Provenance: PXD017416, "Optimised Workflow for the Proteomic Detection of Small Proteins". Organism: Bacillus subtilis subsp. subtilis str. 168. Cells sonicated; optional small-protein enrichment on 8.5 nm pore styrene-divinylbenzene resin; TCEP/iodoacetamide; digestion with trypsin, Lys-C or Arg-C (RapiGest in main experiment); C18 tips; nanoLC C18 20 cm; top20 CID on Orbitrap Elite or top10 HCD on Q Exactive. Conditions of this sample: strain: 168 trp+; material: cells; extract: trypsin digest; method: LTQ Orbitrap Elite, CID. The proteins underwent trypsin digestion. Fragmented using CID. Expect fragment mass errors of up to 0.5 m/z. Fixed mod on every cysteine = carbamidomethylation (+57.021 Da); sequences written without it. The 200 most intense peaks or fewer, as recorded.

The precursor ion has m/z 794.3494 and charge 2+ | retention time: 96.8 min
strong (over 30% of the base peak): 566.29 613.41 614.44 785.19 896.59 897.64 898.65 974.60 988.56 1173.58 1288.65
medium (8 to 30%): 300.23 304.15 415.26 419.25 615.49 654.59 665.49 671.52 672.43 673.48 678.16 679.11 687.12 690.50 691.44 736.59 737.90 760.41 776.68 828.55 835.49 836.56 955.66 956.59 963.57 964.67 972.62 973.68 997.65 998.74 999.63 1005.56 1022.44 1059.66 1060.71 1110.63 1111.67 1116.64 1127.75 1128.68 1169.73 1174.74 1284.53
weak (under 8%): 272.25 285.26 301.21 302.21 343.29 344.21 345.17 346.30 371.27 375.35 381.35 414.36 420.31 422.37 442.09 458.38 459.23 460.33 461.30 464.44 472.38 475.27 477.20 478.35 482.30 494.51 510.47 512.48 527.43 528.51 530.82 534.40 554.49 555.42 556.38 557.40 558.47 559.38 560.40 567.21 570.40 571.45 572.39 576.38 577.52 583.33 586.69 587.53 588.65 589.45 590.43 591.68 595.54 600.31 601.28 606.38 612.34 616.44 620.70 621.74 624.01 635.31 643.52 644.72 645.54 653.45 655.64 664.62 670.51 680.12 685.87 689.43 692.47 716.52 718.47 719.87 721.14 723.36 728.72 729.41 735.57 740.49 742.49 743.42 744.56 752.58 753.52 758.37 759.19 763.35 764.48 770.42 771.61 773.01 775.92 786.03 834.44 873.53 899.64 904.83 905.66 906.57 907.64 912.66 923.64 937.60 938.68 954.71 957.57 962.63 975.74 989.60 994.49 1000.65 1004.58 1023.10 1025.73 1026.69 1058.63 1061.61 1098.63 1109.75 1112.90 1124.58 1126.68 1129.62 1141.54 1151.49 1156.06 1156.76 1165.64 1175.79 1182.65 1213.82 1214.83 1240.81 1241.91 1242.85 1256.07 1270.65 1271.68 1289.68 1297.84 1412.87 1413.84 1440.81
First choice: LWDGQCYVFDER 0.99
PTMs: only the fixed ones
Molecular formula: C71H98N18O22S
Monoisotopic mass: 1586.6824 Da
Matched intensity: 33%
Bonds covered: 10 of 11
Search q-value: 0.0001
Source protein: tRNA uridine(34) hydroxylase (trhO, O31457)
Neutral mass: 1586.684 Da
Order taken from the database: E11-R12
Peak labels: a_2 (272.25), b_2 (300.23), y_2 (304.15), b_3 (415.26), y_3 (419.25), y_3+i (420.31), b_4 (472.38), y_4 (566.29), y_4+i (567.21), a_5 (572.39), b_5-NH3 (583.33), b_5 (600.31), b_5+i (601.28), y_5 (665.49), y_11^2 (737.90), b_6 (760.41), prec-H2O^2 (785.19), y_6 (828.55), y_7 (988.56), y_7+i (989.60), b_8-NH3 (1005.56), b_8 (1022.44), y_8 (1116.64), b_9 (1169.73), y_9 (1173.58), y_9+i (1174.74), b_10 (1284.53), y_10 (1288.65), y_10+i (1289.68)